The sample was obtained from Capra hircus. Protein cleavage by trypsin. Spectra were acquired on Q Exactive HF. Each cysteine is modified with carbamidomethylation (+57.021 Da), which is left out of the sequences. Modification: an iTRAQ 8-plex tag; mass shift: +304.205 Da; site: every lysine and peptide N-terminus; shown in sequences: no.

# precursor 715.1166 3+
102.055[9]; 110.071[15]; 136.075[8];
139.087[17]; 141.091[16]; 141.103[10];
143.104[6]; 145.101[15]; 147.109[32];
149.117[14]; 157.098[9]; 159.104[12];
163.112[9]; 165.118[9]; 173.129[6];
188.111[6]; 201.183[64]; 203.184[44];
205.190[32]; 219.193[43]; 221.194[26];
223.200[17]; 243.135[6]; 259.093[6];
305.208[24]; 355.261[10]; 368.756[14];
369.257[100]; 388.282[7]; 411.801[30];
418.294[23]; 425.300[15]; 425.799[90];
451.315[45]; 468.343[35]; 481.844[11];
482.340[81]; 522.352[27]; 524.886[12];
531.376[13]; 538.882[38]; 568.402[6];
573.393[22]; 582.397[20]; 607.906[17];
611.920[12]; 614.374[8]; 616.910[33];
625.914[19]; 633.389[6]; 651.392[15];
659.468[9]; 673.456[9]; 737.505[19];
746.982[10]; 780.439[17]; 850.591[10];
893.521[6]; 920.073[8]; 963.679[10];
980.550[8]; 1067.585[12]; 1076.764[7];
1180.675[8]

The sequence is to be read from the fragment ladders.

The neutral mass of the precursor (m/z 715.1166, 3+) is 2142.328 Da.

In the y series, reading runs from the C-terminus and begins at water plus a proton (19.018):
y1 451.315: +432.297 = K(+304.21)
y2 522.352: +71.037 = A
y3 651.392: +129.040 = E
y4 780.439: +129.047 = E
y5 893.521: +113.082 = L/I
y6 980.550: +87.029 = S
y7 1067.585: +87.035 = S
y8 1180.675: +113.090 = L/I
MH+ - last y ion: 962.66 = a gap, not read here

The b series goes from the N-terminus, and its starting value is a proton (1.007):
b1 737.505: +736.498 = K(+304.21) with the terminal +304.21
b2 850.591: +113.086 = L/I
b3 963.679: +113.088 = L/I
b4 1076.764: +113.085 = L/I

The matching sequence is KLLLSSLEEAK, which has a calculated mass of 2142.339 Da. Telling L from I takes more than these masses.

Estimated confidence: confident
Marked peaks: 451.32 (y1), 522.35 (y2), 651.39 (y3), 780.44 (y4), 893.52 (y5), 980.55 (y6), 1067.59 (y7), 1180.68 (y8), 737.51 (b1), 369.26 (b1++), 850.59 (b2), 425.80 (b2++), 963.68 (b3), 482.34 (b3++), 1076.76 (b4), 538.88 (b4++), 582.40 (b5++), 625.91 (b6++), 746.98 (b8++), 633.39 (y3-H2O), 573.39 (b5-H2O++), 616.91 (b6-H2O++), 673.46 (b7-H2O++), 243.14 (internal-LE), 102.06 (Imm-E), 305.21 (whole tag)